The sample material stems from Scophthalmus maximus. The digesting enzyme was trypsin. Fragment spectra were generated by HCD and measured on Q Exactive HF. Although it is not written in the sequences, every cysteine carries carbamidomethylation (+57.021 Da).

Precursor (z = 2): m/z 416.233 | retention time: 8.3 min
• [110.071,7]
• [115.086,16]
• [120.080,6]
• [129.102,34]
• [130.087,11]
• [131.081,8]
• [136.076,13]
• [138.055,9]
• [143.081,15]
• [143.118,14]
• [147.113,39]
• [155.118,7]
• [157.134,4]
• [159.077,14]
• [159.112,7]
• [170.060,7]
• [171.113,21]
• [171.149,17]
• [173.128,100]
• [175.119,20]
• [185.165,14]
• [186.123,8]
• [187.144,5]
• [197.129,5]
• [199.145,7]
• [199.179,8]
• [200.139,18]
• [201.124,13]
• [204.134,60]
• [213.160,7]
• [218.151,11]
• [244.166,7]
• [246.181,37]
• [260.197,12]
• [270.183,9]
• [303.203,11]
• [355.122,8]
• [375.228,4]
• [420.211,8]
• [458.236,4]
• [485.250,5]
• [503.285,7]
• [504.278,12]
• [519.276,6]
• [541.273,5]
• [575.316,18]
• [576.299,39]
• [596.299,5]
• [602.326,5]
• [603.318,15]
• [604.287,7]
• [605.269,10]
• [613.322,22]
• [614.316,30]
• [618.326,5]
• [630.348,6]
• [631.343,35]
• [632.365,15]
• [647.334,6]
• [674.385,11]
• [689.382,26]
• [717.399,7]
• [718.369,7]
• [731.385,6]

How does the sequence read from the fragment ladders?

Precursor m/z 416.233 at 2+ works out to 830.451 Da neutral mass.

y ions, from the C-terminus, starting at water plus a proton (19.018):
y1 147.113: +128.095 = K
y2 218.151: +71.038 = A
y4 420.211: +202.060 = possibly A + M, or D + S
y5 519.276: +99.065 = V
y6 576.299: +57.023 = G
y7 689.382: +113.083 = L/I
Between the last y ion and the whole peptide (MH+): 142.08 = maybe A + A

b ions in order from the N-terminus, measured from a proton (1.007):
b2 143.081: +142.074 = maybe A + A
b? 614.316: +471.235 = a gap, not read here
From the last b ion to the whole peptide (MH+ - H2O): 199.13 = possibly A + K

The steps fix {142.074}LGV{202.060}AK, where a mass stands for residues that they leave open. Each L may be isoleucine.

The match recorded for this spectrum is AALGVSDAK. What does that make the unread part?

The gap of 142.074 is AA, calculated 142.074.
The gap of 202.060 is SD, calculated 202.059.
The whole peptide comes to 830.450 Da, against 830.451 measured.

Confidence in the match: 0.99
Annotation:
- 115.086: a2
- 129.102: y1-H2O
- 130.087: y1-NH3
- 143.081: b2
- 147.113: y1
- 200.139: y2-H2O
- 201.124: y2-NH3
- 218.151: y2
- 270.183: LGV internal
- 420.211: y4
- 519.276: y5
- 576.299: y6
- 596.299: b7-H2O
- 614.316: b7
- 689.382: y7